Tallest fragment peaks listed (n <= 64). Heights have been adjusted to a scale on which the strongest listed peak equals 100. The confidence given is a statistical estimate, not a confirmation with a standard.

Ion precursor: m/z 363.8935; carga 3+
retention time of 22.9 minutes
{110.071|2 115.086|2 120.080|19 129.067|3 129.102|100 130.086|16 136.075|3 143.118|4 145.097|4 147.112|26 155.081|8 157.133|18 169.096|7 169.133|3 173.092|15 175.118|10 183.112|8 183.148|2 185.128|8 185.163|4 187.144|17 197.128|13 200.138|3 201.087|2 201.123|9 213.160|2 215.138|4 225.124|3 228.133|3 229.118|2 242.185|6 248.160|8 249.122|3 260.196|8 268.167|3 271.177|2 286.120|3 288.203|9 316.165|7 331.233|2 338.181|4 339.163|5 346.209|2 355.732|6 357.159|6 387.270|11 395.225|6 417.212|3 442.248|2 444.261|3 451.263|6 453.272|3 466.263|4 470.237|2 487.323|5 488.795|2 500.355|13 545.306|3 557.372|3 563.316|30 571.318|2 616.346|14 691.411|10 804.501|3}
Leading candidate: LATLKPAFTK
How sure: 0.99
Competing matches: none found
Modifications: none
Molecular formula: C52H88N12O13
Monoisotopic mass: 1088.6594 Da
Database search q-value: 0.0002
Precursor neutral mass: 1088.659 Da
Fragment assignments: F immonium (120.080), y1-H2O (129.102), y1-NH3 (130.086), y1 (147.112), a2 (157.133), b2 (185.128), y4-NH3 2+ (225.124), y2 (248.160), b3-H2O (268.167), internal PAF (316.165), y6 2+ (346.209), y3 (395.225), internal PAFT (417.212), internal KPAF (444.261), y8 2+ (453.272), y4 (466.263), y9 2+ (488.795), y5-H2O (545.306), y5 (563.316), y6 (691.411), y7 (804.501)

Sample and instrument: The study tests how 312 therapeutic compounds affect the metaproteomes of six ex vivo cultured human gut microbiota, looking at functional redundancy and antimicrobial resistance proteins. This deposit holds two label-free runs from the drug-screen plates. Recorded for this sample: organism: human gut metagenome; material: feces (ex vivo cultured gut microbiota). The protein sample was treated with trypsin for digestion. Acquisition details: instrument Orbitrap Exploris 480, fragmentation HCD.